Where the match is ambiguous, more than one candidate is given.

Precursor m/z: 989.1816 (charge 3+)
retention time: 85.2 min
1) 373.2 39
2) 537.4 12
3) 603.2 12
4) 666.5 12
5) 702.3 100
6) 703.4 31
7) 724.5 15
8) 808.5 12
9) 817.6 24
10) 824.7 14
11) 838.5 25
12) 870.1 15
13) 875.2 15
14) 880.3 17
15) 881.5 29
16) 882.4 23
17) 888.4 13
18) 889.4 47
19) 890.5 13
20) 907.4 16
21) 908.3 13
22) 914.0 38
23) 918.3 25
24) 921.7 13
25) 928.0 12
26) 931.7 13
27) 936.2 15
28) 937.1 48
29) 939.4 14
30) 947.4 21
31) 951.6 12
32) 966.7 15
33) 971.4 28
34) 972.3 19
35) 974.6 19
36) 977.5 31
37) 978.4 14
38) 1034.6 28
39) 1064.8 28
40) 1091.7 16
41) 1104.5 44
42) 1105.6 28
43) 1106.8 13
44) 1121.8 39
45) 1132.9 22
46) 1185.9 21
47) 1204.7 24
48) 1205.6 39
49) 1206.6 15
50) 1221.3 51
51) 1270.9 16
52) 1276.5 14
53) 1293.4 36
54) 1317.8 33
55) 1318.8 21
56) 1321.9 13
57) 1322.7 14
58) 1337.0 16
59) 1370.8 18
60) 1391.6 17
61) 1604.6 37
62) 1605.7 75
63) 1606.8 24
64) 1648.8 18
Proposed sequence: IIAQVAKNPVGLIGAEN(+0.98)ATGETDPSHSKF (95%)
Chemical formula: C130H209N35O44 | Calculated mass: 2964.5193 Da | Mass error: +1.2 ppm | Backbone bonds with an ion: 18 of 28 | Species: Homo sapiens | Residues whose order the peaks leave open: A3-Q4, P9-V10, G14-E16, G20-E21, T22-D23, P24-H26, K28-F29
Assigned peaks:
603.2  b12^2 or y11^2
702.3  y6
703.4  y6 13C
724.5  b7
838.5  b8
914.0  y27^3
918.3  y8
931.7  b19^2
966.7  y19^2
1034.6  b10
1064.8  y21^2
1091.7  b11
1104.5  y10
1105.6  y10 13C
1121.8  y22^2
1132.9  b23^2
1185.9  y23^2
1204.7  b12
1205.6  y11
1206.6  y11 13C
1221.3  y24^2
1270.9  y25^2
1276.5  y12
1293.4  b26^2
1317.8  b13
1318.8  b13 13C
1337.0  b27^2
1391.6  y13
1648.8  y16

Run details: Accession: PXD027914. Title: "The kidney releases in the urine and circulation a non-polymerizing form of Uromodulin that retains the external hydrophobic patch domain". Source organism: Homo sapiens. Recorded for this sample: method: Orbitrap Fusion Lumos, chymotrypsin digest, CID. Proteins were cut into peptides with chymotrypsin. The method of fragmentation was CID. Fragments were measured at unit resolution, so match them within 0.5 m/z.